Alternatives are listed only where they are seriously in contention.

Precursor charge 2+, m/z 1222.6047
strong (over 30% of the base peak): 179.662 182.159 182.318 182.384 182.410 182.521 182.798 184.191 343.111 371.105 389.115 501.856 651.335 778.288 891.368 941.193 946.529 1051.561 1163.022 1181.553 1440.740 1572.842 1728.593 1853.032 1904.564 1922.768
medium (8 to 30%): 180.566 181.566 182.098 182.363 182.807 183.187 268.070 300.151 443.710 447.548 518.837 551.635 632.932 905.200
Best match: C[Pyro-carbamidomethyl]SSAFQNLLPFYSPVVEDFIK
P(correct): 35%
Neutral mass: 2443.195 Da
Ions assigned: 1440.740 -> y_12, 891.368 -> b_8, 371.105 -> b_4-H2O, 778.288 -> b_7, 389.115 -> b_4, 946.529 -> y_8, 651.335 -> y_5

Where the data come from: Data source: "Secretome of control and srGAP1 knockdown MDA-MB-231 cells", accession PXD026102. Source species: Homo sapiens. Sample conditions: strain: MDA-MB-231; material: conditioned medium (secretome); health: breast cancer; time: 48 h conditioning. Protein cleavage by trypsin. Acquisition was done on Q Exactive HF.